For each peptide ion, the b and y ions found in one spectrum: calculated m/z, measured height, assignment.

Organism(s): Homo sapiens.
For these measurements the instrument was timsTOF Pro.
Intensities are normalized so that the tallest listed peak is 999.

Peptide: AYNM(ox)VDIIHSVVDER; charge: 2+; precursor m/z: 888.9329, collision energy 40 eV
1473.704 (312) "b13+"
1281.680 (202) "y11+"
1182.611 (403) "y10+"
1073.508 (247) "b9+"
1067.584 (202) "y9+"
954.500 (376) "y8+"
936.450 (358) "b8+"
841.416 (669) "y7+"
823.365 (541) "b7+"
710.281 (192) "b6+"
704.357 (999) "y6+"
617.325 (422) "y5+"
595.254 (422) "b5+"
518.257 (412) "y4+"
496.186 (348) "b4+"
419.188 (128) "y3+"
349.151 (559) "b3+"
304.162 (458) "y2+"
235.108 (953) "b2+"

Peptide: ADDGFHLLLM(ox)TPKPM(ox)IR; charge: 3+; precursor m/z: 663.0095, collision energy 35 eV
1129.535 (226) "b10+"
1118.606 (126) "y9+"
982.499 (421) "b9+"
869.415 (258) "b8+"
858.487 (63) "y7+"
757.439 (910) "y6+"
756.331 (247) "b7+"
741.420 (321) "y12++"
664.321 (337) "b12++"
643.247 (999) "b6+"
616.349 (741) "y10++"
565.271 (347) "b10++"
559.807 (273) "y9++"
532.291 (789) "y4+"
506.188 (310) "b5+"
435.238 (394) "y3+"
435.211 (315) "b8++"
379.223 (389) "y6++"
302.098 (294) "b3+"

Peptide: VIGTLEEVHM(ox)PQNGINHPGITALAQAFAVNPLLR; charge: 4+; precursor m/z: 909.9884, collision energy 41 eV
1354.695 (649) "b26++"
1330.210 (507) "y25++"
1256.693 (425) "y24++"
1255.147 (261) "b24++"
1219.628 (507) "b23++"
1199.690 (75) "y11+"
1163.086 (529) "b22++"
1128.652 (485) "y10+"
1127.568 (537) "b21++"
1077.044 (470) "b20++"
1000.594 (641) "y9+"
978.525 (194) "b9+"
943.465 (336) "b17++"
929.557 (999) "y8+"
876.512 (358) "y17++"
841.467 (320) "b8+"
782.488 (790) "y7+"
742.398 (403) "b7+"
711.451 (432) "y6+"
612.383 (619) "y5+"
564.830 (388) "y10++"
498.340 (358) "y4+"
484.313 (82) "b5+"
371.229 (425) "b4+"
288.203 (388) "y2+"
270.181 (365) "b3+"
213.160 (552) "b2+"

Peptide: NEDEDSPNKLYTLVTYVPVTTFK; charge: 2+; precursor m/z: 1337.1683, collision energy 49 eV
1142.496 (999) "b10+"
1055.577 (227) "y9+"
791.466 (954) "y7+"
692.398 (908) "y6+"
603.189 (659) "b5+"
496.277 (545) "y4+"

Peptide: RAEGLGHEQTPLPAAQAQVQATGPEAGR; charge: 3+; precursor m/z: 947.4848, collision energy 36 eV
1312.660 (408) "y13+"
1305.157 (999) "b26++"
1129.070 (458) "y22++"
1128.080 (300) "b22++"
1113.565 (83) "y11+"
1079.523 (308) "b10+"
1077.556 (708) "b21++"
1042.038 (624) "b20++"
886.438 (275) "y9+"
828.926 (799) "b16++"
758.379 (350) "y8+"
645.333 (458) "b12++"
588.791 (291) "b11++"
586.294 (275) "y6+"
540.265 (425) "b10++"
529.273 (491) "y5+"

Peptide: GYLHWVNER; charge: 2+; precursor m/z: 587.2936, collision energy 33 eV
999.468 (114) "b8+"
953.495 (93) "y7+"
870.426 (24) "b7+"
840.411 (439) "y6+"
756.383 (88) "b6+"
703.352 (999) "y5+"
657.314 (238) "b5+"
517.273 (567) "y4+"
471.235 (72) "b4+"
418.204 (93) "y3+"
334.176 (81) "b3+"
304.162 (253) "y2+"
221.092 (117) "b2+"

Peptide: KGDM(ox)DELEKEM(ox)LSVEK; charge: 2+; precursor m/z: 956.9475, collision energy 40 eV
979.513 (616) "y8+"
934.382 (383) "b8+"
851.418 (314) "y7+"
805.340 (488) "b7+"
563.213 (534) "b5+"
462.256 (441) "y4+"
301.151 (999) "b3+"